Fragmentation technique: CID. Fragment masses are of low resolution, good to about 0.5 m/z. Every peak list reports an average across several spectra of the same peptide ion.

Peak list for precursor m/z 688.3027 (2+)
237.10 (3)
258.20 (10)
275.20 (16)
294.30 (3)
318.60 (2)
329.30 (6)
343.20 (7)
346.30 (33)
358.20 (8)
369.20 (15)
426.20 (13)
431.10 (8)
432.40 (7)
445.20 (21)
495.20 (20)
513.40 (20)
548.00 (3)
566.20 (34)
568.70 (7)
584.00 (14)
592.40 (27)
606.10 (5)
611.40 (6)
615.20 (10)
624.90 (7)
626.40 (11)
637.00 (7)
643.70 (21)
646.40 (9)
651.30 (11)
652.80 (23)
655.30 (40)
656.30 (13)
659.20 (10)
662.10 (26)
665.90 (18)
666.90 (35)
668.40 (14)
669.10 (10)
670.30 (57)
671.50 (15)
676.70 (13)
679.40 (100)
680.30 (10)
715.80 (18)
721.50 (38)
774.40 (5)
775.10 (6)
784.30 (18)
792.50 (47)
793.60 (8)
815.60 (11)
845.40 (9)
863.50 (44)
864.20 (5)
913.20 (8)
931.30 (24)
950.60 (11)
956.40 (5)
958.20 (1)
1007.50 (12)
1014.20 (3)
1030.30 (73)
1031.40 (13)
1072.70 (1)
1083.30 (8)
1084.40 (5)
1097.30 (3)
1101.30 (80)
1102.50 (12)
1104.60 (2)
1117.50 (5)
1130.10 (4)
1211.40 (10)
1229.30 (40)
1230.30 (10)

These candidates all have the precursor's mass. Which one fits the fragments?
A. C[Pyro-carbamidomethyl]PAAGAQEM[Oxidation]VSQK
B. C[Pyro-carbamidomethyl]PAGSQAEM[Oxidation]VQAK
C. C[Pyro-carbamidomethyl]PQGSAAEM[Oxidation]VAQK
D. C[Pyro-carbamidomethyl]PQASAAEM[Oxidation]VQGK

The answer is C, C[Pyro-carbamidomethyl]PQGSAAEM[Oxidation]VAQK.

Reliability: confident
Identified fragments: y2+ +QK 275.20 | y3+ +A 346.30 | y4+ +V 445.20 | y5+ +M[Oxidation] 592.40 | y6+ +E 721.50 | y7+ +A 792.50 | y8+ +A 863.50 | y8++ 432.40 | y9+ +S 950.60 | y10+ +G 1007.50 | b3+ +C[Pyro-carbamidomethyl]PQ 369.20 | b4+ +G 426.20 | b5+ +S 513.40 | b7+ +AA 655.30 | b8+ +E 784.30 | b9+ +M[Oxidation] 931.30 | b10+ +V 1030.30 | b11+ +A 1101.30 | b12+ +Q 1229.30 | y2-NH3+ 258.20 | y3-NH3+ 329.30 | y7-H2O+ 774.40 | y8-H2O+ 845.40 | y11-H2O+ 1117.50 | b5-H2O+ 495.20 | b6-H2O+ 566.20 | b11-H2O+ 1083.30 | b12-H2O+ 1211.40 | p-H2O++ 679.40 | b7+ 13C 656.30 | y7+ 13C 793.60 | b10+ 13C 1031.40 | b11+ 13C 1102.50 | b12+ 13C 1230.30